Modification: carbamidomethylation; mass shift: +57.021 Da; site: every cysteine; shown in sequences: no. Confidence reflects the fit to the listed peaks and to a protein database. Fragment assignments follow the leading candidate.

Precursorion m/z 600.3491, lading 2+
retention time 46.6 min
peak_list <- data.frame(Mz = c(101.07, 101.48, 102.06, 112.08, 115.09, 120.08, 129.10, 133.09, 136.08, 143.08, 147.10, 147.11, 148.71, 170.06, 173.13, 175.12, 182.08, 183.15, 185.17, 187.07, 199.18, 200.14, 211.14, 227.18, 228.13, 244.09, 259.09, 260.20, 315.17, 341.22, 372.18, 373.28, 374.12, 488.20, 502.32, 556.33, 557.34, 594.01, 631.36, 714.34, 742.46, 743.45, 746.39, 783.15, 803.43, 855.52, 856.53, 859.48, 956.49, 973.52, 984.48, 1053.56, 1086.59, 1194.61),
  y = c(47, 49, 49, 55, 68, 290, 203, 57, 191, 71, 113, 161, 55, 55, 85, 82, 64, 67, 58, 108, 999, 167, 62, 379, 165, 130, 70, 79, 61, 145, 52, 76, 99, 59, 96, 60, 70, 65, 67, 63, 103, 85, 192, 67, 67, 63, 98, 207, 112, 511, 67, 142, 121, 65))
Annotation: y1+ +K at 147.11, y2+ +L at 260.20, y3+ +L at 373.28, y4+ +E at 502.32, y5+ +E at 631.36, y6+ +D at 746.39, y7+ +L at 859.48, y8+ +N at 973.52, y9+ +L at 1086.59, b2+ +LL at 227.18, b3+ +N at 341.22, y1-H2O+ at 129.10, y8-NH3+ at 956.49, a2+ at 199.18, LN-CO internal at 200.14, LN internal at 228.13, EE internal at 259.09, EEL internal at 372.18, DEE internal at 374.12, imm(E) at 102.06
Best match: LLNLDEELLK
Confidence in the match: 99%
Competing matches: none close
Calculated mass: 1198.6809 Da
Bonds covered: 9 of 9
Observed mass: 1198.684 Da

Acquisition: The proteins had been digested by trypsin. Spectra from Q Exactive HF, fragmentation method HCD.